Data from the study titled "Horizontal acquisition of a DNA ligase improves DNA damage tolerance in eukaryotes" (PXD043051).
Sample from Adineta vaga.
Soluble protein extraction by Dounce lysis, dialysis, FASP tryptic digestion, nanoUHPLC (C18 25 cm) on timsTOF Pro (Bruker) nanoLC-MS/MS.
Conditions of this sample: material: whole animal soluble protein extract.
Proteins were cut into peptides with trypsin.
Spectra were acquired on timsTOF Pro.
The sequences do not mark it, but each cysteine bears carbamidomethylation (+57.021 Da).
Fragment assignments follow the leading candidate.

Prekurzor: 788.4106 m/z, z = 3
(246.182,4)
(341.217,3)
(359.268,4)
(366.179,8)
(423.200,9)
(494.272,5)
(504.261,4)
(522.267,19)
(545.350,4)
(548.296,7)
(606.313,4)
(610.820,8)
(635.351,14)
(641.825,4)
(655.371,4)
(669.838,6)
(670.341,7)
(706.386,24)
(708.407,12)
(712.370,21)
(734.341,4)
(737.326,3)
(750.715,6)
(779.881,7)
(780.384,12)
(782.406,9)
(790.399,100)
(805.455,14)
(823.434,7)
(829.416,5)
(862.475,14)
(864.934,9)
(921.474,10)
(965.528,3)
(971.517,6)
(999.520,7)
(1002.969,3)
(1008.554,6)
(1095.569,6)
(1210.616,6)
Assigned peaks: 246.182 y2, 359.268 y3, 545.350 y4, 708.407 y5, 823.434 y6, 1008.554 y8, 548.296 y9^2+, 1210.616 y10, 669.838 y12^2+, 779.881 y14^2+, 829.416 y15^2+, 864.934 y16^2+, 921.474 y17^2+, 999.520 y19^2+, 712.370 y20^3+, 750.715 y21^3+, 366.179 b3, 423.200 b4, 522.267 b5, 635.351 b6, 706.386 b7, 805.455 b8, 862.475 b9, 1002.969 b19^2+, 504.261 b5-18, 494.272 a5, 782.406 parent-18^3+, 341.217 int(GVLA), 670.341 y12^2+ M+1, 780.384 y14^2+ M+1
Peptide matches: {"LDHGVLAVGYGADSGKDYWLVK": "99%"}
PTMs: none
Formula: C109H163N27O32
Precursor mass error: +6.0 ppm
Intensity explained: 65%
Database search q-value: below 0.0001
Neutral mass: 2362.210 Da